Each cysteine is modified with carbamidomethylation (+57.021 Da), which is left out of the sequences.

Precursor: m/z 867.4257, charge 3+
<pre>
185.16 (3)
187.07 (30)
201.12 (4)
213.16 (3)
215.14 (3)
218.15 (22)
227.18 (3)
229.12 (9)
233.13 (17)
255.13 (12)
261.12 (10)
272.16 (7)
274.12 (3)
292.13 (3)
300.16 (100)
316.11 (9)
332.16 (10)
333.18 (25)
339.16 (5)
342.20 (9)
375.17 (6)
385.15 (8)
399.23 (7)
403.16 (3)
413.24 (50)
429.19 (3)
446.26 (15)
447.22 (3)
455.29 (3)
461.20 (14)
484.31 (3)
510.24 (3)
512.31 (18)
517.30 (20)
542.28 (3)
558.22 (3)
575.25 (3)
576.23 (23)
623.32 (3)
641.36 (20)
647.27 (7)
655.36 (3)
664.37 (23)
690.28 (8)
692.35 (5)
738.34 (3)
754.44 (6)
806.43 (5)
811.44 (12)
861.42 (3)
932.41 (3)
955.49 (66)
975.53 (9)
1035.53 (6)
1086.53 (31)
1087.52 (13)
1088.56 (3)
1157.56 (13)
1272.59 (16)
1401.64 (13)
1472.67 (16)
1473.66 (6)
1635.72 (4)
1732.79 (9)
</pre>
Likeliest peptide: DALLVEINPYAEDAMSGFFALDAK, high
Elemental formula: C118H178N26O38S
Theoretical neutral mass: 2599.2516 Da
Mass error: +1.4 ppm
Cleavages seen: 20 of 23
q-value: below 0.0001
Neutral mass: 2599.255 Da
Peak labels:
<pre>
185.16 (3) int LV-CO
187.07 (30) b2
201.12 (4) y2-NH3
213.16 (3) int LV
215.14 (3) none
218.15 (22) y2
227.18 (3) int LL
229.12 (9) int VE
233.13 (17) int PY-CO
255.13 (12) none
261.12 (10) int PY
272.16 (7) a3
274.12 (3) int SGF-H2O
292.13 (3) int SGF
300.16 (100) b3
316.11 (9) int AED
332.16 (10) int PYA
333.18 (25) y3
339.16 (5) none
342.20 (9) int LVE
375.17 (6) int NPY
385.15 (8) none
399.23 (7) none
403.16 (3) none
413.24 (50) b4
429.19 (3) none
446.26 (15) y4
447.22 (3) none
455.29 (3) int LLVE
461.20 (14) int PYAE
484.31 (3) a5
510.24 (3) none
512.31 (18) b5
517.30 (20) y5
542.28 (3) none
558.22 (3) none
575.25 (3) none
576.23 (23) int PYAED
623.32 (3) none
641.36 (20) b6
647.27 (7) int PYAEDA
655.36 (3) none
664.37 (23) y6
690.28 (8) none
692.35 (5) none
738.34 (3) none
754.44 (6) b7
806.43 (5) none
811.44 (12) y7
861.42 (3) precursor-H2O^3
932.41 (3) none
955.49 (66) y9
975.53 (9) none
1035.53 (6) none
1086.53 (31) y10
1087.52 (13) none
1088.56 (3) none
1157.56 (13) y11
1272.59 (16) y12
1401.64 (13) y13
1472.67 (16) y14
1473.66 (6) none
1635.72 (4) y15
1732.79 (9) b16
</pre>

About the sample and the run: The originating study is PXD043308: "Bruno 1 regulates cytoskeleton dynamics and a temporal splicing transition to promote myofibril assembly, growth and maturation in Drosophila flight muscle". Source organism: Drosophila melanogaster. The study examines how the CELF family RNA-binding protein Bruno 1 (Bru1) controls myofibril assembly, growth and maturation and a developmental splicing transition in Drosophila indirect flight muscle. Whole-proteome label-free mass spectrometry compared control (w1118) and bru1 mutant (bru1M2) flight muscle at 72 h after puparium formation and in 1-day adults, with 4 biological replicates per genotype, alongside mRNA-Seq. Conditions of this sample: material: flight muscle. Cleaved with trypsin. The peptide ions were fragmented by HCD; the mass spectrometer was Q Exactive HF.